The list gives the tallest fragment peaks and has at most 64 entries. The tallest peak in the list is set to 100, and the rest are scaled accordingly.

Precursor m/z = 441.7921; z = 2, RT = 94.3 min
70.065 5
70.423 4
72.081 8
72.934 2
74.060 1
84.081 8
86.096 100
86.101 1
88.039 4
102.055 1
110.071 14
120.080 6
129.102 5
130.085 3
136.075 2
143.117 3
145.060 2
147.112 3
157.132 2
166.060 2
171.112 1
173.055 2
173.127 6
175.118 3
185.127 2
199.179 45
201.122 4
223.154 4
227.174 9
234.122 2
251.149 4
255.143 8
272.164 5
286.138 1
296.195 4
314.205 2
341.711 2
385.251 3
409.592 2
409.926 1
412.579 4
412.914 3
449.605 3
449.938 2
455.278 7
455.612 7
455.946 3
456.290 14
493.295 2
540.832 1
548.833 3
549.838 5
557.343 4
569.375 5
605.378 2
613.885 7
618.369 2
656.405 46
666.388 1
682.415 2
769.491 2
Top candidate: LLSLALPR
Chance of being right: 99%
Other contenders: n/a
PTMs: none
Calculated mass: 881.5698 Da
Precursor error: -0.2 ppm
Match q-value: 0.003
Neutral mass: 881.570 Da
Order not shown by the fragments: L6-P7
Peak identities: 70.065 = immonium P, 86.096 = immonium L/I, 157.132 = internal LA-CO, 173.127 = internal LS-CO, 175.118 = y1, 185.127 = internal LA, 199.179 = a2, 201.122 = internal LS, 227.174 = b2, 255.143 = y2-NH3, 296.195 = b3-H2O, 314.205 = b3, 385.251 = y3, 456.290 = y4, 569.375 = y5, 656.405 = y6, 769.491 = y7

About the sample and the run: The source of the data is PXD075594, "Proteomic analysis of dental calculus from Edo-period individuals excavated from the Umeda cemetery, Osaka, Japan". Sample details: organism: Homo sapiens; material: dental calculus (archaeological). Proteolysis: trypsin. The fragmentation method was HCD, and the measurements were made on Q Exactive Plus.